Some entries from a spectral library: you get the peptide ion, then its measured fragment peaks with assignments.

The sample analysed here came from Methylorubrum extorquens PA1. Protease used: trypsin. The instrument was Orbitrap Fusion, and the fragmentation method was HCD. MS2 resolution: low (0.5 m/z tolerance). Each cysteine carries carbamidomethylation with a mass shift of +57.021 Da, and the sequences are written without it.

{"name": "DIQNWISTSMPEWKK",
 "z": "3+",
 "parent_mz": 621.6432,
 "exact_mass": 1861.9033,
 "peak_list": [[120.10, 4], [130.20, 10, "y1-NH3"], [131.13, 5], [136.35, 10], [141.20, 6], [147.12, 4, "y1"], [159.07, 10, "immonium W"], [183.06, 5], [200.34, 5], [201.10, 100, "a2"], [202.13, 12], [229.26, 16, "b2"], [243.20, 6], [244.02, 4], [271.83, 8], [273.12, 5], [275.11, 5, "y2"], [278.09, 8], [298.58, 5], [301.17, 12], [321.04, 4], [344.12, 13, "y5++"], [357.23, 6, "b3"], [367.20, 7], [383.96, 4], [412.29, 10], [429.36, 6, "b7++"], [444.27, 5], [466.14, 5], [497.22, 5], [523.87, 5], [528.70, 6], [535.44, 7], [547.70, 6], [561.41, 4], [573.08, 6], [590.23, 5, "y4"], [604.06, 15, "y10++"], [629.67, 5], [645.40, 8], [669.51, 5], [677.55, 5], [687.36, 18, "y5"], [688.48, 14], [696.86, 6, "y11++"], [698.22, 11], [701.73, 8], [715.69, 5], [752.81, 6], [754.21, 15, "y12++"], [754.98, 8], [794.25, 6], [801.22, 12], [803.36, 5], [809.43, 23], [810.04, 9], [818.28, 8], [819.47, 5], [905.40, 5, "y7"], [1007.65, 5], [1093.60, 34, "y9"], [1094.64, 15, "y9 13C"], [1095.62, 7], [1207.70, 7]]}
Match confidence: 0.99

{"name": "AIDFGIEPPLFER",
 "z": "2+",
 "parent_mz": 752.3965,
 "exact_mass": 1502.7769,
 "peak_list": [[120.18, 3, "immonium F"], [136.11, 3], [143.10, 3], [157.06, 31, "a2 or y1-H2O"], [175.13, 4, "y1"], [185.08, 12, "b2"], [229.11, 3], [235.09, 11], [244.10, 3], [263.08, 5], [283.31, 3], [300.08, 25, "b3"], [304.14, 3, "y2"], [318.27, 3], [320.20, 15], [357.09, 3], [373.12, 7], [379.92, 8, "y6++"], [388.24, 3], [391.15, 9], [392.24, 3], [402.29, 3], [405.31, 3], [415.11, 4], [419.26, 7, "a4"], [433.20, 7, "y3-H2O"], [434.09, 4], [441.26, 3], [442.97, 4], [447.19, 5, "b4"], [457.22, 3], [459.23, 3], [476.26, 9, "a5"], [477.19, 3], [504.28, 24, "b5"], [505.30, 3, "b5 13C"], [518.26, 4], [521.19, 3], [544.44, 3], [546.10, 3], [562.32, 3], [571.25, 4], [603.74, 3], [615.22, 3], [617.30, 5, "b6"], [633.35, 15], [634.39, 3], [650.34, 3], [661.49, 7, "y5"], [725.75, 3], [755.44, 3], [758.44, 100, "y6"], [759.60, 22, "y6 13C"], [799.85, 4], [869.48, 9, "y7-H2O"], [887.65, 50, "y7"], [888.57, 14, "y7 13C"], [897.25, 3], [1000.60, 15, "y8"], [1057.60, 24, "y9"], [1058.62, 7, "y9 13C"], [1204.68, 6, "y10"], [1319.68, 3, "y11"], [1320.69, 7]]}
Match confidence: 0.99

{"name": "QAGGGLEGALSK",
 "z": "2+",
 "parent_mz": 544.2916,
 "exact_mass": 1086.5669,
 "peak_list": [[115.16, 11], [129.12, 12, "y1-H2O"], [130.17, 6], [143.15, 17], [147.11, 11, "y1"], [154.16, 4], [155.11, 5], [157.08, 4], [169.16, 5], [171.08, 6], [172.04, 16, "a2"], [175.09, 8], [182.06, 10, "b2-H2O"], [200.20, 10, "b2"], [227.20, 7], [234.12, 25, "y2"], [257.21, 4, "b3"], [259.01, 5], [297.04, 7], [301.18, 5], [326.18, 6], [333.80, 4], [347.24, 13, "y3"], [354.11, 30, "b5-NH3"], [359.55, 5], [383.32, 5], [407.26, 4], [408.67, 4], [413.13, 4], [418.32, 7, "y4"], [427.31, 5], [439.27, 4], [443.56, 4], [466.99, 9], [475.26, 22, "y5"], [480.24, 7, "y11++"], [489.32, 4], [493.00, 4], [496.23, 4], [501.29, 4], [514.32, 6], [523.47, 4], [526.96, 9], [535.43, 100, "p-H2O++"], [536.32, 4], [546.49, 4], [586.52, 5], [604.41, 27, "y6"], [605.39, 5, "y6 13C"], [654.23, 4], [659.47, 7], [674.39, 6], [717.46, 6, "y7"], [718.41, 4], [723.44, 4, "b9-H2O"], [724.44, 5, "b9-NH3"], [745.03, 10], [774.52, 5, "y8"], [836.57, 7], [888.53, 25, "y10"], [889.56, 5, "y10 13C"], [899.64, 9], [914.52, 7], [959.55, 9, "y11"]]}
Match confidence: 0.99

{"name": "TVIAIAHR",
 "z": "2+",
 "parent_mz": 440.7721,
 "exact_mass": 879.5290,
 "peak_list": [[110.26, 10, "immonium H"], [120.33, 4], [129.14, 16], [130.12, 8], [136.21, 4], [141.21, 3], [143.17, 6], [146.26, 3], [147.15, 4], [157.11, 12, "y1-H2O"], [158.09, 6], [159.08, 6], [171.04, 3], [173.08, 100, "a2"], [174.17, 7], [175.11, 23, "y1"], [185.19, 11], [195.05, 5], [201.09, 45, "b2"], [202.13, 5], [213.21, 4], [219.13, 3], [243.15, 3], [248.68, 9, "y4++"], [257.13, 4], [284.19, 5], [312.22, 6, "y2"], [314.16, 6, "b3"], [319.05, 3], [336.32, 4], [340.50, 14], [361.27, 3], [362.18, 5], [365.27, 4], [382.25, 3], [383.18, 19, "y3"], [384.03, 3, "y3 13C"], [385.44, 4], [389.36, 5], [391.38, 3], [412.19, 4], [419.37, 3], [421.88, 4], [422.97, 4], [424.29, 10], [425.39, 3], [443.34, 3], [496.30, 31, "y4"], [497.27, 4, "y4 13C"], [506.27, 4], [513.82, 5], [516.35, 3], [548.38, 3], [567.37, 53, "y5"], [568.34, 11, "y5 13C"], [588.45, 5], [605.34, 3], [606.39, 3], [663.49, 4], [665.49, 4], [680.47, 52, "y6"], [681.49, 17, "y6 13C"], [710.52, 4], [744.55, 14]]}
Match confidence: 0.98